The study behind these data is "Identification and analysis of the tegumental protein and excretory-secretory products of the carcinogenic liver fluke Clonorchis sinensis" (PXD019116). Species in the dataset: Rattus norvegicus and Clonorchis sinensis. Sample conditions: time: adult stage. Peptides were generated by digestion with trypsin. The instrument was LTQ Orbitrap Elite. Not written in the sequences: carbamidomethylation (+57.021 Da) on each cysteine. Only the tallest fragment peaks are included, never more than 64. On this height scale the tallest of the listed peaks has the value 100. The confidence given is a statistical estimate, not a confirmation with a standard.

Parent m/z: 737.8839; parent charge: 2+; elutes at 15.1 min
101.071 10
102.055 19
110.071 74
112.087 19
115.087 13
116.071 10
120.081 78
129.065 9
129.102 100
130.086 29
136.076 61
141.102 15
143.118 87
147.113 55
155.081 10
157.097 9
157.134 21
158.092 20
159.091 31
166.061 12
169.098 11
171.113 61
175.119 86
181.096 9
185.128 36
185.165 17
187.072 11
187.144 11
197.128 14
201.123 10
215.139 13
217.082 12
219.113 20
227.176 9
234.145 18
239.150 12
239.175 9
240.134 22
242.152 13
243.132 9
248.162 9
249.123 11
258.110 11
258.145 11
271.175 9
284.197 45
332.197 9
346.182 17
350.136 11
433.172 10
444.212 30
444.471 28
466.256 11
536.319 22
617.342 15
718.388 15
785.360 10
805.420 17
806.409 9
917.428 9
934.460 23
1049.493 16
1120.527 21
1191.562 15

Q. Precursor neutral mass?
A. 1473.753 Da; that is (m/z − 1.00728) times 2.

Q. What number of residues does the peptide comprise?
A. 15 amino acid residues.

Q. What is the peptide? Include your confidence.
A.
1. GILAADESTGTIGNR, very high, 99%

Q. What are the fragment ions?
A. 102.055 (imm. E) | 112.087 (imm. R-NH3) | 143.118 (a2) | 158.092 (y1-NH3) | 171.113 (b2) | 175.119 (y1) | 258.110 (internal AAD) | 284.197 (b3) | 346.182 (y3) | 617.342 (y6) | 718.388 (y7) | 805.420 (y8) | 917.428 (y9-NH3) | 934.460 (y9) | 1049.493 (y10) | 1120.527 (y11) | 1191.562 (y12)

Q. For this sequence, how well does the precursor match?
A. The error is +7.4 ppm relative to the theoretical m/z of 737.8784.

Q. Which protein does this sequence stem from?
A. Fructose-bisphosphate aldolase (CSKR_113606, A0A8T1MDJ1, Clonorchis sinensis), residues 28 to 42.

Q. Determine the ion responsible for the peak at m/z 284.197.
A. m/z 284.197 represents b3, namely the first 3 residues (GIL), charge 1+.

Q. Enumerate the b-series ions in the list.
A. b2 and b3.